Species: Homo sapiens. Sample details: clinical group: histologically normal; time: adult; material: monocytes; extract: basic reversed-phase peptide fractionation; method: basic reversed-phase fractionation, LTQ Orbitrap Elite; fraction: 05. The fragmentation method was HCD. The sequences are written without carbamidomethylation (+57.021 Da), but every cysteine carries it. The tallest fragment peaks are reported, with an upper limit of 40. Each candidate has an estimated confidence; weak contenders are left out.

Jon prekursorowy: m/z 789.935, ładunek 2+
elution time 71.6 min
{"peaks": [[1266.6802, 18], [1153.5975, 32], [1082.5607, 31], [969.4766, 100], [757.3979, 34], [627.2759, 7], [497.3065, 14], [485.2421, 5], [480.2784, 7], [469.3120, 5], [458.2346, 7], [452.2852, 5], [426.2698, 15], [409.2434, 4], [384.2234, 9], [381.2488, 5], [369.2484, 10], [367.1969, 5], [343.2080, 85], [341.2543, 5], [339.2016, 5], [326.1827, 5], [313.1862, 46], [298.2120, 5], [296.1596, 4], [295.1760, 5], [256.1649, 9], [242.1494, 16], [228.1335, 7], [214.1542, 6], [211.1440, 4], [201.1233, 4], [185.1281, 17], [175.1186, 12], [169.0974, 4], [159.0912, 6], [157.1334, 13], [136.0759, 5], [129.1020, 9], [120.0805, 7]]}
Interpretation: ALQLALPDWLDPAR
P(correct): 99%
Other candidates: none in contention
Mods: none | Monoisotopic mass: 1577.8566 Da | Bond coverage: 9 of 13 | Source protein: RAS guanyl-releasing protein 2 (RASGRP2, Q7LDG7) | Residues: 313-326 | Organism: Homo sapiens
Fragment assignments:
  157.1334 a(2)
  159.0912 W immonium
  169.0974 int(PA)
  175.1186 y(1)
  185.1281 b(2)
  211.1440 int(LP)
  214.1542 int(LQ-CO)
  242.1494 int(LQ)
  295.1760 b(3)-H2O
  296.1596 b(3)-NH3
  298.2120 int(LAL)
  313.1862 b(3)
  326.1827 y(3)-NH3
  343.2080 y(3)
  409.2434 b(4)-NH3
  426.2698 b(4)
  458.2346 y(4)
  469.3120 a(5)
  480.2784 b(5)-NH3
  485.2421 y(8)++
  497.3065 b(5)
  627.2759 int(PDWLD)
  757.3979 y(6)
  969.4766 y(8)
  1082.5607 y(9)
  1153.5975 y(10)
  1266.6802 y(11)